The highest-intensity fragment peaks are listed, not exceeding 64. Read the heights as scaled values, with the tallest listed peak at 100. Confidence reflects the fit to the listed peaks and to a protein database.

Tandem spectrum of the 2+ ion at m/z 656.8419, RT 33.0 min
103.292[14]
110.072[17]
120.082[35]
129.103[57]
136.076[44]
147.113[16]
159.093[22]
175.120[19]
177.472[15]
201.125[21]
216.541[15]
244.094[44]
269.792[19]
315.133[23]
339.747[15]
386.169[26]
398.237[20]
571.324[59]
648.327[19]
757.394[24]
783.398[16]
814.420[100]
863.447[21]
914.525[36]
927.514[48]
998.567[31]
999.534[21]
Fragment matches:
175.120  y1+ +R
571.324  y5+
757.394  y6+ +W
814.420  y7+ +G
927.514  y8+ +L
244.094  b3+ +DGA
315.133  b4+ +A
386.169  b5+ +A
648.327  parent-NH3++
159.093  Imm-W
ID: DGAAALGWPELGR (99%)
Formula: C58H89N17O18 | Calculated monoisotopic mass: 1311.6571 Da | Mass error: +9.2 ppm | Matched intensity: 48% | Precursor neutral mass: 1311.669 Da

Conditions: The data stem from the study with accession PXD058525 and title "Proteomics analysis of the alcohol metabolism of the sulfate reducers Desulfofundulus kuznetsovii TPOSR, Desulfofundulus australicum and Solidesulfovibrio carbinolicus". The protein sample was treated with trypsin for digestion. Instrument used: Orbitrap Exploris 480. Fragmentation used: HCD.